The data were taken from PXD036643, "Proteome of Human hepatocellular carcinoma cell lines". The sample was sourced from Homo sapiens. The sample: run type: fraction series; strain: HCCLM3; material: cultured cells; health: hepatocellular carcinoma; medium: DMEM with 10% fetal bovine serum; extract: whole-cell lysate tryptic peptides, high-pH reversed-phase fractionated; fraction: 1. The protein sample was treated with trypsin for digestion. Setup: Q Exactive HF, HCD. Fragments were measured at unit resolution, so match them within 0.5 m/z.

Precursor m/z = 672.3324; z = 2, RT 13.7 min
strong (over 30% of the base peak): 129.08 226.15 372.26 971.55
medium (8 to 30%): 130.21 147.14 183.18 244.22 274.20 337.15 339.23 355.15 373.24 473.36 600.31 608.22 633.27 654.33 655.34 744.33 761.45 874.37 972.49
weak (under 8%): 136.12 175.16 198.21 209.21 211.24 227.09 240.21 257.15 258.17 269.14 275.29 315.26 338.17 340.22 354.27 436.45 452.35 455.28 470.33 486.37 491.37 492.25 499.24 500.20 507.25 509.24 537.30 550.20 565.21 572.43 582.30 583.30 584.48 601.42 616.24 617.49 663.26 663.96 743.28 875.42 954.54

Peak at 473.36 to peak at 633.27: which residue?
Spacing 159.91 -> cysteine (C) with carbamidomethylation, residue mass 160.03.

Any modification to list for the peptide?
Yes (carbamidomethylation on C7).

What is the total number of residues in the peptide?
It contains 11 residues.

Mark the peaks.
{"129.08": "y(1)-H2O+", "147.14": "y(1)+", "257.15": "y(2)-H2O+", "354.27": "y(3)-H2O+", "355.15": "b(3)-H2O+", "372.26": "y(3)+", "373.24": "b(3)+", "452.35": "b(4)-H2O+", "455.28": "y(4)-H2O+", "470.33": "b(4)+", "473.36": "y(4)+", "486.37": "y(8)++", "583.30": "b(5)+", "616.24": "y(5)-NH3+", "633.27": "y(5)+", "744.33": "y(6)-NH3+", "761.45": "y(6)+", "874.37": "y(7)+", "875.42": "y(7)+ isotope", "971.55": "y(8)+", "972.49": "b(8)+"}

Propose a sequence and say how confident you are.
  EDKPIQC[Carbamidomethyl]TPQK (99%)